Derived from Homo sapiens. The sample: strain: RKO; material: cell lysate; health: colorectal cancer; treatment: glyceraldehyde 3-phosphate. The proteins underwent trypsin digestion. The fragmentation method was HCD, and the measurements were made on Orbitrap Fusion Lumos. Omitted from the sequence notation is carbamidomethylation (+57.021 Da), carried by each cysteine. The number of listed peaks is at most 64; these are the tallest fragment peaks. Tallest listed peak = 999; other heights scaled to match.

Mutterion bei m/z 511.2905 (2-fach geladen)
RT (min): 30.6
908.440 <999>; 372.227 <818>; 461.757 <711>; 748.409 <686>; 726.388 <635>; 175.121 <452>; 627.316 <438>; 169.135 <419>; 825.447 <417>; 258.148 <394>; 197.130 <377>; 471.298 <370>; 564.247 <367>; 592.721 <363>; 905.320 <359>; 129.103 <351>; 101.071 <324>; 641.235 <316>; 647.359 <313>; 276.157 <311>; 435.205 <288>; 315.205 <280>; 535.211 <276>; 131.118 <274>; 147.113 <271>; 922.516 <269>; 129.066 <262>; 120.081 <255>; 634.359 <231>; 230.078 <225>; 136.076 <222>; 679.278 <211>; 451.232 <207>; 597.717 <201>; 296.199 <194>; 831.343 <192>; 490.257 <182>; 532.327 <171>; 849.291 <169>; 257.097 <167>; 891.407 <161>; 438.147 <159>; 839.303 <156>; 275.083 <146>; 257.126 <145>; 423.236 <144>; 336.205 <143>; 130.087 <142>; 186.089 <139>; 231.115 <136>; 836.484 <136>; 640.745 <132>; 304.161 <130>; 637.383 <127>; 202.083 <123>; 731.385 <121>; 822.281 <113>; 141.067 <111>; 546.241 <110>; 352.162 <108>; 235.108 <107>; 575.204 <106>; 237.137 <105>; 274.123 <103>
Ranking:
* VPVVHVDEK [0.99]
Modified residues: none
Monoisotopic mass: 1020.5604 Da
Mass error: +5.9 ppm
Bonds covered: 7 of 8
Protein match: Nuclear pore membrane glycoprotein 210 (NUP210, Q8TEM1)
Protein positions: 1329-1337
Precursor neutral mass: 1020.566 Da
Residues the ladder does not order: V6-D7
Annotation:
147.113  y1
276.157  y2
490.257  y4
627.316  y5
726.388  y6
825.447  y7
922.516  y8
461.757  y8 2+
197.130  b2
296.199  b3
532.327  b5
129.103  y1-H2O
130.087  y1-NH3
258.148  y2-H2O
169.135  a2
336.205  internal VVH
352.162  internal HVD
451.232  internal VHVD
647.359  internal PVVHVD
Likely co-fragmented peptide: ICNYVGPAK/2 at m/z 511.26, with b2 274.123, y3 315.205, y4 372.227, y5 471.298, y6 634.359, y7 748.409, y8 908.440